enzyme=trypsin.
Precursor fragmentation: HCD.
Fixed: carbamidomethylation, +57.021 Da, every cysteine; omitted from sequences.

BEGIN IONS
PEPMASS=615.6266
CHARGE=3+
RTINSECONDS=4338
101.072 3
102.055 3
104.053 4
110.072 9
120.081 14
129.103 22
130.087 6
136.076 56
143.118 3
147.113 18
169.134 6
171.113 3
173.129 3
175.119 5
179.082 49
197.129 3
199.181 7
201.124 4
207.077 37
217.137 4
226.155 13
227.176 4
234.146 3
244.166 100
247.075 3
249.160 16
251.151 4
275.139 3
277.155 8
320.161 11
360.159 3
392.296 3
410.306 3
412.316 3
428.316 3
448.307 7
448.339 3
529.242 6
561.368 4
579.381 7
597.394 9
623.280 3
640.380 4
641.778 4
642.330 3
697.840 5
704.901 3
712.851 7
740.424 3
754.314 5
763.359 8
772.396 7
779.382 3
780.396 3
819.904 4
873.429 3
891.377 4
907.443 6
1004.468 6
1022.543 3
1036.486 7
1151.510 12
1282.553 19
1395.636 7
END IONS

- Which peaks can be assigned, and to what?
  102.06: imm(E); 104.05: imm(M); 110.07: imm(H); 129.10: y1-H2O; 130.09: y1-NH3; 136.08: imm(Y); 147.11: y1; 179.08: a1; 207.08: b1; 226.16: y2-H2O; 244.17: y2; 247.08: internal-MD; 249.16: internal-IY-CO; 251.15: internal-HL; 277.16: internal-IY; 320.16: b2; 360.16: internal-LMD; 529.24: internal-HIYD; 697.84: y12^2; 763.36: y13^2; 772.40: y6; 819.90: y14^2; 1022.54: y8

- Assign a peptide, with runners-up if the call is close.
  * (carb)-YLMDEGAHLHIYDPK: secure, 99%

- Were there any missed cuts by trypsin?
  None were missed.

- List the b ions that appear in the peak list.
  b1 and b2.

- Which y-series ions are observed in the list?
  y1, y2, y6, y8, y12, y13 and y14.

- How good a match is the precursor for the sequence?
  Error +0.9 ppm vs. calculated m/z 615.6260.